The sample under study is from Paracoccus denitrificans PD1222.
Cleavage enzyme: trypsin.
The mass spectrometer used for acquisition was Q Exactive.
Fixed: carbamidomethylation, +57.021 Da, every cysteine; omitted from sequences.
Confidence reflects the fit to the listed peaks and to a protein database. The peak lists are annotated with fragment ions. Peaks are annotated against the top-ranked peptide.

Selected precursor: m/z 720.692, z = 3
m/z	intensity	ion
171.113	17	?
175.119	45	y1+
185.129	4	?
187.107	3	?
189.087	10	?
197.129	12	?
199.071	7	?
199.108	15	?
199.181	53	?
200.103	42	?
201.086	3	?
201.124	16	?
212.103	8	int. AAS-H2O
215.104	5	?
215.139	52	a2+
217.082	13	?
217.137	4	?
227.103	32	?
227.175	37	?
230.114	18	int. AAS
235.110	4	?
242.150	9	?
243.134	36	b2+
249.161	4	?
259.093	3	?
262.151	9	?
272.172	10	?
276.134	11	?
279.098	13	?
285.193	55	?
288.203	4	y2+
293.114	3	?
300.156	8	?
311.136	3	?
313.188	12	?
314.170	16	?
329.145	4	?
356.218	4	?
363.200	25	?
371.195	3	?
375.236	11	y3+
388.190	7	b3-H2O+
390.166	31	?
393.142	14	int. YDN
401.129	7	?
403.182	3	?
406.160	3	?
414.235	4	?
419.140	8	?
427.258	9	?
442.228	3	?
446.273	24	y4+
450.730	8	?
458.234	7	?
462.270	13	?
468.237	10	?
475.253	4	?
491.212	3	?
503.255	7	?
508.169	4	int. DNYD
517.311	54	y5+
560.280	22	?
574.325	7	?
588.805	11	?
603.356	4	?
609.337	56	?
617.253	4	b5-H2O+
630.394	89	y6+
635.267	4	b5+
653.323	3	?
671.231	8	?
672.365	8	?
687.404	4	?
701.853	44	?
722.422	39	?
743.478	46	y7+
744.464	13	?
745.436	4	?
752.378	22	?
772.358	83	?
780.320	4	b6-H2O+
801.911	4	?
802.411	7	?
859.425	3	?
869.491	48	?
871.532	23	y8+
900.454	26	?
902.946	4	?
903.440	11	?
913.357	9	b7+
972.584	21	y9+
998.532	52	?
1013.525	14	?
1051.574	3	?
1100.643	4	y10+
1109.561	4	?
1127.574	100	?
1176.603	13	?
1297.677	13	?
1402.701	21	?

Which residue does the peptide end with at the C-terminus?
That is arginine (R).

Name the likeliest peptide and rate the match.
#1 EIYDNYDFQTQILAASIR (prob. 99%)

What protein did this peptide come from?
Probable transaldolase (tal, A1B4Z2), residues 149 to 166.

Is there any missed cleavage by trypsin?
No missed sites.